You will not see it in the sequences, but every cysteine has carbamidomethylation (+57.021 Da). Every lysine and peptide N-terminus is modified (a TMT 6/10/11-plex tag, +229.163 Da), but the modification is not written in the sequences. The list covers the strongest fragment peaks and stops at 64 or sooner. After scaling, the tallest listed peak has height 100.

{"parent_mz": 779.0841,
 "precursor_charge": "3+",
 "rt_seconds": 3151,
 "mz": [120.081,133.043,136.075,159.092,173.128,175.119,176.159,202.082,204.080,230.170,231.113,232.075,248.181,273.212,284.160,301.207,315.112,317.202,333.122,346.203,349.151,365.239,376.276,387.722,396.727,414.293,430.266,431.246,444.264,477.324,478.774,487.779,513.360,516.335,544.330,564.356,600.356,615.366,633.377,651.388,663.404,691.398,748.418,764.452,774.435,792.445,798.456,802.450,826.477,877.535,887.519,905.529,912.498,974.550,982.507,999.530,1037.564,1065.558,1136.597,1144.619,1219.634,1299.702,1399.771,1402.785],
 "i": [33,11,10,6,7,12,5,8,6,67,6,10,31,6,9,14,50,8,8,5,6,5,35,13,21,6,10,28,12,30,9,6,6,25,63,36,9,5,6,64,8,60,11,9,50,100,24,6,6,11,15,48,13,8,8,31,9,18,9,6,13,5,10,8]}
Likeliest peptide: SNIFTICATVSNFSSTK
Match confidence: confident, 99%
PTMs: only the fixed ones | Molecular formula: C97[13C]8H169N23[15N]2O32S | Monoisotopic mass: 2334.2295 Da | Intensity explained: 77% | Bonds covered: 15 of 16 | Protein: ArfGAP with GTPase domain, ankyrin repeat and PH domain 3 (Agap3, G3V9Z5) | Species: Rattus norvegicus | Precursor neutral mass: 2334.230 Da
Fragment matches: y1+ +K (376.28); y2+ +T (477.32); y3+ +S (564.36); y4+ +S (651.39); y5+ +F (798.46); y6+ +N (912.50); y7+ +S (999.53); b1+ +S (317.20); b2+ +N (431.25); b3+ +I (544.33); b4+ +F (691.40); b5+ +T (792.45); b6+ +I (905.53); b7+ +C (1065.56); b8+ +A (1136.60); y4-H2O+ (633.38); y7-NH3+ (982.51); b5-H2O+ (774.44); b6-H2O+ (887.52); b9-H2O+ (1219.63); a3+ (516.34); a4+ (663.40); a5+ (764.45); a6+ (877.54); a7+ (1037.56); internal SN (202.08); internal CA-CO (204.08); internal CA (232.08); internal CAT-H2O (315.11); internal CAT (333.12); internal SNF (349.15); Imm-F (120.08); Imm-C(cam) (133.04); tag ion (230.17)

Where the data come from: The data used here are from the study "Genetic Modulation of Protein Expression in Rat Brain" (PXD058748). Organism of origin: Rattus norvegicus. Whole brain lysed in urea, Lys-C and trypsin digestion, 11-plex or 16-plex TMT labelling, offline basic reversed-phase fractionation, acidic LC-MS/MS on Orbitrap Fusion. The proteins underwent trypsin digestion. Instrument used: Orbitrap Fusion. Fragmentation used: HCD.